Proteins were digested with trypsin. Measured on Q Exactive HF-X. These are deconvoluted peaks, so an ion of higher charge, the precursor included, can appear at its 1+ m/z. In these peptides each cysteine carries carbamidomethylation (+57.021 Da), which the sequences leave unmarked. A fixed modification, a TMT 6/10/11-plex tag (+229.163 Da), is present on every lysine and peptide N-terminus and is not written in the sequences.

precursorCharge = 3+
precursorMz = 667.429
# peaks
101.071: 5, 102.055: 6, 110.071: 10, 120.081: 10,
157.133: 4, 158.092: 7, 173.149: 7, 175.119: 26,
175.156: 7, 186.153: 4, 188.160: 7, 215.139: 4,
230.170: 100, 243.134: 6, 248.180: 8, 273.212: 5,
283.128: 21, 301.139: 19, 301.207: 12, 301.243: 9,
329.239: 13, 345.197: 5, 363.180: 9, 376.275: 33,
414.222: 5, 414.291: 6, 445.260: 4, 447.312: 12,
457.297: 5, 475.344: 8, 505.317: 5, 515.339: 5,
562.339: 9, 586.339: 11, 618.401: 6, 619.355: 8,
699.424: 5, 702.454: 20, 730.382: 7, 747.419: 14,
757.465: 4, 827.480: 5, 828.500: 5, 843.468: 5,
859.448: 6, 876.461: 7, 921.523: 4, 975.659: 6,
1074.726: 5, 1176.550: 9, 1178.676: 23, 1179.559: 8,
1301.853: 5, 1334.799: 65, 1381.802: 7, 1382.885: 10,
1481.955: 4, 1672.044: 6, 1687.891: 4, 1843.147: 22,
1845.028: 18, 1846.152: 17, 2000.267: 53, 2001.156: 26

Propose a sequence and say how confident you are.
VQEIQVVKLEK
Conf.: very strong

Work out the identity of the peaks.
  376.275 y1+
  505.317 y2+
  618.401 y3+
  975.659 y4+
  1074.726 y5+
  1301.853 y7+
  1672.044 y10+
  329.239 b1+
  457.297 b2+
  586.339 b3+
  699.424 b4+
  827.480 b5+
  1382.885 b8+
  301.243 a1+
  2000.267 parent+
  101.071 Q immonium
  102.055 E immonium
  230.170 whole tag

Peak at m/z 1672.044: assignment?
What appears at m/z 1672.044 is y10+, namely the last 10 residues (QEIQVVKLEK), charge 1+.

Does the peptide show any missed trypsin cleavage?
n = 1; after K8.

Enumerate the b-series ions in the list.
b1, b2, b3, b4, b5 and b8.

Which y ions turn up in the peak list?
y1, y2, y3, y4, y5, y7 and y10.